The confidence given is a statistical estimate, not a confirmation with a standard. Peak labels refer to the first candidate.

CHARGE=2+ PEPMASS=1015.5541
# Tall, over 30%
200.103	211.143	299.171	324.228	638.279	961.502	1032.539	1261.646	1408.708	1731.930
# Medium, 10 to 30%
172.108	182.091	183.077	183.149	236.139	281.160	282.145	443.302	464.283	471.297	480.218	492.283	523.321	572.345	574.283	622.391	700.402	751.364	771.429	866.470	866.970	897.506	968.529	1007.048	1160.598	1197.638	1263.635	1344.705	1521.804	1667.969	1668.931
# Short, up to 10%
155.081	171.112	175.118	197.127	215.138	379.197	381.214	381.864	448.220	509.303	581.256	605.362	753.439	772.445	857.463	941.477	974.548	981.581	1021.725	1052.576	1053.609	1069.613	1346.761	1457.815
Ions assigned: {"581.256": "y_5", "638.279": "y_6", "751.364": "y_7", "961.502": "y_9", "1032.539": "y_10", "1160.598": "y_11", "1261.646": "y_12", "1408.708": "y_13", "1521.804": "y_14", "1731.930": "y_16", "866.470": "y_16^2", "200.103": "b_2", "299.171": "b_3", "509.303": "b_5", "622.391": "b_6", "1069.613": "b_10", "574.283": "y_6-64", "897.506": "y_9-64", "1197.638": "y_12-64", "857.463": "y_16-18^2", "182.091": "b_2-18", "183.077": "b_2-17", "281.160": "b_3-18", "282.145": "b_3-17", "379.197": "b_4-17", "492.283": "b_5-17", "605.362": "b_6-17", "1052.576": "b_10-17", "172.108": "a_2", "1007.048": "precursor-17^2", "171.112": "internal AV", "183.149": "internal PL-28", "197.127": "internal VP", "211.143": "internal PL", "324.228": "internal PLI", "448.220": "internal FTQA", "471.297": "internal PLIF", "572.345": "internal PLIFT", "700.402": "internal PLIFTQ", "866.970": "y_16^2+i"}
Suggested sequence: QAVPLIFTQAPLIGTGM[Oxidation]EK
P(correct): 99%
Alternatives: none close
Matched intensity: 79%
Bonds covered: 11 of 18
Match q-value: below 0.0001
Protein match: DNA-directed RNA polymerase subunit beta (rpoB, O67762)
Location: 769-787
Taxon: Aquifex aeolicus
Precursor neutral mass: 2029.094 Da
Residues whose order the peaks leave open: Q1-A2, P4-L5, P11-L12, T15-K19

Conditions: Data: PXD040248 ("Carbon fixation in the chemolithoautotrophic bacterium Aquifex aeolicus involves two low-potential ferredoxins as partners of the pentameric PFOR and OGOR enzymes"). Derived from Aquifex aeolicus. Sample conditions: strain: VF5; material: cells; medium: SME mineral medium with H2/CO2 and thiosulfate; time: late exponential phase; extract: soluble fraction. Protease used: trypsin. The measurements used Q Exactive as the mass spectrometer and HCD for fragmentation.